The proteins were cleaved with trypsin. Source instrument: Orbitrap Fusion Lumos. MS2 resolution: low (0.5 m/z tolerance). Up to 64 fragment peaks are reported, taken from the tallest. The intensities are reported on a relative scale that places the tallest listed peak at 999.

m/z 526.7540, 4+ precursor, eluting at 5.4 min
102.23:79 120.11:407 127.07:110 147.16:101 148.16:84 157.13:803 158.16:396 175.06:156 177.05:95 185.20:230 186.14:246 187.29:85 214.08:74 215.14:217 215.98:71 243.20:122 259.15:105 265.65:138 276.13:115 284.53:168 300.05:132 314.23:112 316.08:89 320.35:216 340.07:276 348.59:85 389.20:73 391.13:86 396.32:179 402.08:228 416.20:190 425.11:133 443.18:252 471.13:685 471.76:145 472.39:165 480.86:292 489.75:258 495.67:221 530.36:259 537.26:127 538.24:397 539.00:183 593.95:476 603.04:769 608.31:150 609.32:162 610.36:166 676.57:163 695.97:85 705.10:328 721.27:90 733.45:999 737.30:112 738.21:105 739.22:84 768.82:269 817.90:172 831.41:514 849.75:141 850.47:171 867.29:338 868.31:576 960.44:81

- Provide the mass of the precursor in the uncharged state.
  Subtract 1.00728 from the m/z and multiply the result by 4: 2102.987 Da.

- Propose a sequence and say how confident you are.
  LEGGGGPAGGFEDEGEDKKVR
Confidence in the match: 99%

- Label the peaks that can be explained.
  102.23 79 ?
120.11 407 imm. F
127.07 110 ?
147.16 101 ?
148.16 84 ?
157.13 803 y1-H2O
158.16 396 ?
175.06 156 y1
177.05 95 ?
185.20 230 ?
186.14 246 ?
187.29 85 ?
214.08 74 ?
215.14 217 a2
215.98 71 ?
243.20 122 b2
259.15 105 ?
265.65 138 y4 2+
276.13 115 ?
284.53 168 ?
300.05 132 b3
314.23 112 ?
316.08 89 ?
320.35 216 ?
340.07 276 ?
348.59 85 ?
389.20 73 ?
391.13 86 ?
396.32 179 ?
402.08 228 y3
416.20 190 y7 2+
425.11 133 ?
443.18 252 ?
471.13 685 b6
471.76 145 ?
472.39 165 ?
480.86 292 y8 2+
489.75 258 ?
495.67 221 ?
530.36 259 y4
537.26 127 ?
538.24 397 y9 2+
539.00 183 ?
593.95 476 ?
603.04 769 y10 2+
608.31 150 ?
609.32 162 ?
610.36 166 ?
676.57 163 y11 2+
695.97 85 ?
705.10 328 y12 2+
721.27 90 ?
733.45 999 y13 2+
737.30 112 ?
738.21 105 ?
739.22 84 ?
768.82 269 y14 2+
817.90 172 ?
831.41 514 y7
849.75 141 ?
850.47 171 ?
867.29 338 ?
868.31 576 ?
960.44 81 y8

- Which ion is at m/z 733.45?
  The ion y13 2+ accounts for m/z 733.45: the last 13 residues (GGFEDEGEDKKVR), charge 2+.

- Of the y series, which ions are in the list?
  y1, y3, y4, y7, y8, y9, y10, y11, y12, y13 and y14.

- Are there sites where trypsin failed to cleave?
  2 in total, after K18 and K19.